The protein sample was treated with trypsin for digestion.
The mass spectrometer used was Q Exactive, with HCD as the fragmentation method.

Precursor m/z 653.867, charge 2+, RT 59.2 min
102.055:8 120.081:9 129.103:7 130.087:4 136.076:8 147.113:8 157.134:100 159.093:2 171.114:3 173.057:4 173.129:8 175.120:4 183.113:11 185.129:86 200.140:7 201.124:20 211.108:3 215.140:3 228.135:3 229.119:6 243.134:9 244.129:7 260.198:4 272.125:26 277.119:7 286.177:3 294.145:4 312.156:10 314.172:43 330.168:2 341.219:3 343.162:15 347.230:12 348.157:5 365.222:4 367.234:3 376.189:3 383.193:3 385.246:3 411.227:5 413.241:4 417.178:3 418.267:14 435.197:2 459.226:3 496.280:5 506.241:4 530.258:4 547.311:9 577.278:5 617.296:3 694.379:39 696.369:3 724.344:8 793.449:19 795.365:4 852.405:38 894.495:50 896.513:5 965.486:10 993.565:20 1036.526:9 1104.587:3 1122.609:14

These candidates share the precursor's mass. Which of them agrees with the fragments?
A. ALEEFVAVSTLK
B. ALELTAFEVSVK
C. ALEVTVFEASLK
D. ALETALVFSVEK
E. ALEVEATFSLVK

The answer is C. Counting the matched b and y ions gives 6 for A, 5 for B, 13 for C, 5 for D and 7 for E.

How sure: 0.99
Peaks accounted for:
immonium E	102.055
immonium F	120.081
y1-18	129.103
y1-17	130.087
y1	147.113
a2	157.134
internal VT-28	173.129
internal VT-18	183.113
b2	185.129
internal VT	201.124
internal EV-18	211.108
internal LE-28	215.140
internal EV	229.119
internal LE	243.134
y2	260.198
internal FE	277.119
a3	286.177
internal EVT-18	312.156
b3	314.172
internal EVT	330.168
y3	347.230
internal FEA	348.157
internal VFE	376.189
a4	385.246
b4	413.241
y4	418.267
b5-18	496.280
y5	547.311
y6	694.379
y7	793.449
y8	894.495
y9	993.565
y10	1122.609